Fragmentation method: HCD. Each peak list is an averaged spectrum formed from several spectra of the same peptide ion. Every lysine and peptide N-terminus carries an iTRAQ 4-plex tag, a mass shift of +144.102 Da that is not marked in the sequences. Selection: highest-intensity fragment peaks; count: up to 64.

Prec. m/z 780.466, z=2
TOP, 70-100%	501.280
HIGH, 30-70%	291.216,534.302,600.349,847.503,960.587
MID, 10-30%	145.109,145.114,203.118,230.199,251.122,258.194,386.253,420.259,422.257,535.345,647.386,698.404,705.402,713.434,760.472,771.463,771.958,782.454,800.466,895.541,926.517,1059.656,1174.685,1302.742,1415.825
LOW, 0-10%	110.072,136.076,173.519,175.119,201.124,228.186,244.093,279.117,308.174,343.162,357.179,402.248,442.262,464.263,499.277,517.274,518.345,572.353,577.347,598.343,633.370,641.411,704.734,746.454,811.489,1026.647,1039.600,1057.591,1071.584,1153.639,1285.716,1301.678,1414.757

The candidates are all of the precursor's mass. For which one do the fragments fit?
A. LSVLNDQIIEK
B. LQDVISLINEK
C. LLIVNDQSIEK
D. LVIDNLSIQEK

Option: B; peptide: LQDVISLINEK. Compare the matched b and y ions: 4 for A, 16 for B, 4 for C and 4 for D.

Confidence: 99%
Explained peaks:
cleaved tag 145.109
IS internal 201.124
a1 230.199
QD internal 244.093
b1 258.194
y1 291.216
QDV internal 343.162
INE internal 357.179
b2 386.253
y2-H2O 402.248
y2 420.259
b3 501.280
y3-NH3 517.274
y3 534.302
a4 572.353
b4 600.349
y4 647.386
b5 713.434
y5 760.472
precursor-H2O++ 771.463
precursor-NH3++ 771.958
b6-H2O 782.454
b6 800.466
y6 847.503
b7-H2O 895.541
y7 960.587
y8 1059.656
y9 1174.685
y10-NH3 1285.716
y10 1302.742